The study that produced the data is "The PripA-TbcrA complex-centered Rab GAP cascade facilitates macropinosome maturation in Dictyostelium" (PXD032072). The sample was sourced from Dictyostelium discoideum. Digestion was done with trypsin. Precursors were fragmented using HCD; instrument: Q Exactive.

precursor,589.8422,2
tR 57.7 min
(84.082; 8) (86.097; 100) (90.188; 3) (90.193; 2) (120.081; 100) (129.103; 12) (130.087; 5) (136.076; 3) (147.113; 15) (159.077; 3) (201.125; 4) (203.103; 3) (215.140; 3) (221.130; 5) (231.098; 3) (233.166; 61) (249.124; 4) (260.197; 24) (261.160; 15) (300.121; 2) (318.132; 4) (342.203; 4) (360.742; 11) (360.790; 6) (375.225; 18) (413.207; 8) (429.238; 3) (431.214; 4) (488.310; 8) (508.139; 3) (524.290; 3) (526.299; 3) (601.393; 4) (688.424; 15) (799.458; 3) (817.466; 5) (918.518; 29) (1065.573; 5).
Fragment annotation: 84.082 = imm(K-NH3) | 86.097 = imm(L/I) | 120.081 = imm(F) | 129.103 = y1-H2O | 130.087 = y1-NH3 | 147.113 = y1 | 201.125 = int SL | 203.103 = int TE-CO | 221.130 = int FT-CO | 231.098 = int TE | 233.166 = a2 | 249.124 = int FT | 260.197 = y2 | 261.160 = b2 | 300.121 = int TES-H2O | 318.132 = int TES | 342.203 = int LID | 375.225 = y3 | 429.238 = int SLID | 431.214 = int TESL | 488.310 = y4 | 524.290 = y9-H2O++ | 601.393 = y5 | 688.424 = y6 | 799.458 = y7-H2O | 817.466 = y7 | 918.518 = y8
Best match: LFTESLIDLK (prob. 99%)
Calculated monoisotopic mass: 1177.6594 Da
Mass error: +8.8 ppm
Explained intensity: 90%
Bonds covered: 8 of 9
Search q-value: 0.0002
Source protein: Dual specificity protein kinase shkB (shkB, Q54IP4)
Protein's organism: Dictyostelium discoideum
Neutral mass: 1177.670 Da
Residues whose order the peaks leave open: L1-F2